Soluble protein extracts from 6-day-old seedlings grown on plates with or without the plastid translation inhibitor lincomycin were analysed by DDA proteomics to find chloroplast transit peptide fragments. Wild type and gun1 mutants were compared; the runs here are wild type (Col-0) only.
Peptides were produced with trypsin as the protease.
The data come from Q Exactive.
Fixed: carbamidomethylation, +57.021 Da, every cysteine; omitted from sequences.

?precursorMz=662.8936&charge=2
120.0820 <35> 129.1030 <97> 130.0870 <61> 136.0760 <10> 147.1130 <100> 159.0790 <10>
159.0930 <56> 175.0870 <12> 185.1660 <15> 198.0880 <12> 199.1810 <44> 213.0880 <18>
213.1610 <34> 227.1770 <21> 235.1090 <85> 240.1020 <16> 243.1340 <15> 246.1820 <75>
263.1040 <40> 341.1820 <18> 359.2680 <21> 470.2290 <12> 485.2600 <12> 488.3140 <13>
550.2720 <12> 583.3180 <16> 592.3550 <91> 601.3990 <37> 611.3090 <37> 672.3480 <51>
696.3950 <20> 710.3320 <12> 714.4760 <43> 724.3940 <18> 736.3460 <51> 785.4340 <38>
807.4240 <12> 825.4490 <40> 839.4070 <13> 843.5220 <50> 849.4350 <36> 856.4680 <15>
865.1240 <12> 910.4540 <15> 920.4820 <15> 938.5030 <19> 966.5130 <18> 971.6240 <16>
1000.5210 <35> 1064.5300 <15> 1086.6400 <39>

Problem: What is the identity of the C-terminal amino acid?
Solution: Lysine, written K.

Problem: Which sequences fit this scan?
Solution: (fo)-IPDKEILEIVK, good, 90%

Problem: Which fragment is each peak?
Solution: 147.1130 y1, 129.1030 y1-H2O, 592.3550 y10 2+, 246.1820 y2, 130.0870 y1-NH3, 843.5220 y7, 714.4760 y6, 1086.6400 y9, 611.3090 b5, 601.3990 y5, 359.2680 y3, 696.3950 a6, 341.1820 internal PDK, 966.5130 b8, 724.3940 b6, 971.6240 y8, 488.3140 y4, 470.2290 internal PDKE

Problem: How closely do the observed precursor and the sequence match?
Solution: The mass error is +5.8 ppm, as the calculated m/z is 662.8898.

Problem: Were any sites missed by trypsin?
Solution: Yes, 1: after K4.

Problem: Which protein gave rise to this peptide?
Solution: S-adenosylmethionine synthase 4 (METK4, Q9LUT2), residues 328 to 338.

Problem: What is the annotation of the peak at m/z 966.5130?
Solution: The signal at m/z 966.5130 is annotated b8: the first 8 residues (IPDKEILE), charge 1+.